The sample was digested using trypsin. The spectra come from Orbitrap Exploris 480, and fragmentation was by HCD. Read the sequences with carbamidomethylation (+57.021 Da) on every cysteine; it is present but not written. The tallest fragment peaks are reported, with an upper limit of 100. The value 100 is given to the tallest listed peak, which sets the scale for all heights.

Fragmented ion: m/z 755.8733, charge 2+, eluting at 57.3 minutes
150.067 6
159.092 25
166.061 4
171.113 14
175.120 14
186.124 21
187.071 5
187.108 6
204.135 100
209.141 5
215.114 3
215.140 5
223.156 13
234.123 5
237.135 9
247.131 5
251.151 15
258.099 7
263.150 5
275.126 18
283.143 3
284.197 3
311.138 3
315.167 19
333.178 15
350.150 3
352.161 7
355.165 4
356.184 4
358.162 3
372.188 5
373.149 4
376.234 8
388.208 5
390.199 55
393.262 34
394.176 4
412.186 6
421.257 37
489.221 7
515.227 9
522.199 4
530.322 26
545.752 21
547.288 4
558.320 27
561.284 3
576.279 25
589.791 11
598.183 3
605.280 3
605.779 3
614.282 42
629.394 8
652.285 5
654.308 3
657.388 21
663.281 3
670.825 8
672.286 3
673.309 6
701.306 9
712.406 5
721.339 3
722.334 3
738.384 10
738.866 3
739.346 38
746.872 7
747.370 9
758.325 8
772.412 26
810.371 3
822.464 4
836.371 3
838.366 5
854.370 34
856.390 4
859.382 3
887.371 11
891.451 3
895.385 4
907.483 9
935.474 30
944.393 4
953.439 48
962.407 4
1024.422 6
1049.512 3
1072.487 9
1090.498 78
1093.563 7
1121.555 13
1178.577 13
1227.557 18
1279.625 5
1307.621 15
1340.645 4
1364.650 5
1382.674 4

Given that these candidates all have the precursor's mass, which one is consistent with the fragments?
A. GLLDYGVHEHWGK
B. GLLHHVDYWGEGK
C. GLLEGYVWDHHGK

Candidate B. b and y ions with a match: 11 for A, 27 for B and 10 for C.

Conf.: 0.99
Labelled peaks: 204.135: y2 | 333.178: y3 | 390.199: y4 | 576.279: y5 | 739.346: y6 | 854.370: y7 | 953.439: y8 | 1090.498: y9 | 545.752: y9 2+ | 1227.557: y10 | 614.282: y10 2+ | 1340.645: y11 | 670.825: y11 2+ | 171.113: b2 | 284.197: b3 | 421.257: b4 | 558.320: b5 | 657.388: b6 | 772.412: b7 | 935.474: b8 | 1121.555: b9 | 561.284: b9 2+ | 1178.577: b10 | 589.791: b10 2+ | 1307.621: b11 | 654.308: b11 2+ | 1364.650: b12 | 186.124: y2-H2O | 187.108: y2-NH3 | 315.167: y3-H2O | 372.188: y4-H2O | 721.339: y6-H2O | 1072.487: y9-H2O | 605.280: y10-H2O 2+ | 393.262: a4 | 530.322: a5 | 629.394: a6 | 907.483: a8 | 1093.563: a9 | 1279.625: a11 | 746.872: precursor-H2O 2+ | 747.370: precursor-NH3 2+ | 187.071: int GE | 209.141: int HV-CO | 223.156: int LH-CO | 237.135: int HV | 247.131: int HH-CO | 251.151: int LH | 275.126: int HH | 350.150: int YW | 352.161: int HVD | 373.149: int WGE | 388.208: int LHH | 489.221: int HHVD | 515.227: int HVDY | 522.199: int DYWG | 159.092: imm(W) | 605.779: y10-H2O 2+ M+1